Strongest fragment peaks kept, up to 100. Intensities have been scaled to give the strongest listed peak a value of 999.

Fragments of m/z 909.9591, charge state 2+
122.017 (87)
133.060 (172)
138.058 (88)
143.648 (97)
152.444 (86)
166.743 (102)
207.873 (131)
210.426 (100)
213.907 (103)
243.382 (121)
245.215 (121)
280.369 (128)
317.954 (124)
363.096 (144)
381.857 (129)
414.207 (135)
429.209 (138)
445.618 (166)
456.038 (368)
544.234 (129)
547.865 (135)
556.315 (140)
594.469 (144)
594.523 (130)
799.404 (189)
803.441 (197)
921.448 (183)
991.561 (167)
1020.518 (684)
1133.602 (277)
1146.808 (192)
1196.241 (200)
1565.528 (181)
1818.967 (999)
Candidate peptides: {"ADWELALVETTSNLEK": 0.60, "other": 0.40}
Assigned peaks:
- 799.404: b7
- 921.448: y8
- 1020.518: y9
- 1133.602: y10

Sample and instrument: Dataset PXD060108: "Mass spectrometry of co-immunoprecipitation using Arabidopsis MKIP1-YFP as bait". The sample was obtained from Arabidopsis thaliana. Experimental condition: strain: Col-0; extract: anti-YFP co-immunoprecipitate. Enzymatic digestion was performed using trypsin. The mass spectrometer used for acquisition was Q Exactive. Fragment m/z values are singly charged equivalents where a charge could be assigned, and as recorded otherwise.